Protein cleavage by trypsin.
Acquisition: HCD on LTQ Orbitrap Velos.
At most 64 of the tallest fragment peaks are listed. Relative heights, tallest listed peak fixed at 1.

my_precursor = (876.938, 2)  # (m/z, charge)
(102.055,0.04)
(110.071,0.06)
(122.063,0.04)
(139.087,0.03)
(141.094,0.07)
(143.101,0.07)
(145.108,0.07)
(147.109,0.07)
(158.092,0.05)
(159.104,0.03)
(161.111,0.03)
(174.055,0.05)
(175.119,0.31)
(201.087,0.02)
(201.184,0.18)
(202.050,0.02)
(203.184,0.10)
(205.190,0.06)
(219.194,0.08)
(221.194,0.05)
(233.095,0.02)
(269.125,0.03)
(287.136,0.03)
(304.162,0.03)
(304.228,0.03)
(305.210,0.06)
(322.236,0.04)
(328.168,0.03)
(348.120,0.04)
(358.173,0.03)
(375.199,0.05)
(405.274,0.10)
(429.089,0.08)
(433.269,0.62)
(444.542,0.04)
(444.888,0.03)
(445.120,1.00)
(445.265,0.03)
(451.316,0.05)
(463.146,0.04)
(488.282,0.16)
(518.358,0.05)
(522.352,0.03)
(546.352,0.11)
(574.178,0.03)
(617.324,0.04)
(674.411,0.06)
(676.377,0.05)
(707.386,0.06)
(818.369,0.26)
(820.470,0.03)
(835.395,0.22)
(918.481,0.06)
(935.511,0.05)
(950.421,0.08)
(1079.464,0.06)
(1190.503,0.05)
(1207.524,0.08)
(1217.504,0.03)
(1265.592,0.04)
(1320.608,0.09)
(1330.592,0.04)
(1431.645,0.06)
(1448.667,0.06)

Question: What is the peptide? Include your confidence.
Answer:
- (+304.21)-QIQEDW(+31.99)ELAER | good

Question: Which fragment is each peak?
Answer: 102.055 = imm. E, 158.092 = y1-NH3, 175.119 = y1, 201.087 = AE internal, 287.136 = y2-NH3, 304.162 = y2, 305.210 = cleaved tag, 348.120 = W(+31.99)E internal, 358.173 = y3-NH3, 375.199 = y3, 405.274 = a1, 433.269 = b1, 463.146 = EDW(+31.99) internal, 488.282 = y4, 518.358 = a2, 546.352 = b2, 617.324 = y5, 674.411 = b3, 818.369 = y6-NH3, 835.395 = y6, 918.481 = b5, 950.421 = y7, 1079.464 = y8, 1190.503 = y9-NH3, 1207.524 = y9, 1265.592 = b7, 1320.608 = y10

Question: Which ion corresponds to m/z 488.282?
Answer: The peak at m/z 488.282 comes from y4, that is, the last 4 residues (LAER), charge 1+.